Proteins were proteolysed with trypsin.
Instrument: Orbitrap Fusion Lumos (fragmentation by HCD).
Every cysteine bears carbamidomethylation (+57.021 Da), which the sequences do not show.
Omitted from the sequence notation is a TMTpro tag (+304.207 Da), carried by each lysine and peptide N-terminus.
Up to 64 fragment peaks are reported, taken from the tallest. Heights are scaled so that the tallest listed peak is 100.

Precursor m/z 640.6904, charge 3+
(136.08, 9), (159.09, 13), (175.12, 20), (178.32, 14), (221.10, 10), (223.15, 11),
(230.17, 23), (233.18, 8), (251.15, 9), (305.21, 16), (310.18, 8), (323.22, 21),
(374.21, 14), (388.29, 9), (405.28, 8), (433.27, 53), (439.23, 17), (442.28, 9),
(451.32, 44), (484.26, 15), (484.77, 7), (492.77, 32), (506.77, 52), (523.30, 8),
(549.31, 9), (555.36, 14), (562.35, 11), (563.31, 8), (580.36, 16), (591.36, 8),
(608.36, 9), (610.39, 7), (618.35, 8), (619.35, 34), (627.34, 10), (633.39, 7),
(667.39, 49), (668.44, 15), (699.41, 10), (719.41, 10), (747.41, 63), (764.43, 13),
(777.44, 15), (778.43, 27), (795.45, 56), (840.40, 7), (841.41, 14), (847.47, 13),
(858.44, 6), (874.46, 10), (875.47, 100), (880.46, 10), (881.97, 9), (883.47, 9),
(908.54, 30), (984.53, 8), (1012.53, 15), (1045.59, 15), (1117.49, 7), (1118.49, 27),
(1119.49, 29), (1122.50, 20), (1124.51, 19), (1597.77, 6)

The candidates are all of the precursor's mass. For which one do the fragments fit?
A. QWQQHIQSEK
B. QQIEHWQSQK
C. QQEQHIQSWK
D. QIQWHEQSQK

Option: A; peptide: QWQQHIQSEK. Looking at matched b and y ions, we get 15 for A, 2 for B, 2 for C and 2 for D.

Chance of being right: 99%
Identified fragments: W immonium = 159.09 | int. HI-CO = 223.15 | int. HI = 251.15 | whole tag = 305.21 | a1 = 405.28 | b1 = 433.27 | y1 = 451.32 | b5²⁺ = 506.77 | y6²⁺ = 523.30 | y2-H2O = 562.35 | b6²⁺ = 563.31 | y2 = 580.36 | a2 = 591.36 | b2 = 619.35 | b7²⁺ = 627.34 | y3 = 667.39 | a3 = 719.41 | b3 = 747.41 | y4-H2O = 777.44 | y4-NH3 = 778.43 | y4 = 795.45 | a4 = 847.47 | b4-NH3 = 858.44 | b4 = 875.47 | y5 = 908.54 | a5 = 984.53 | b5 = 1012.53 | y6 = 1045.59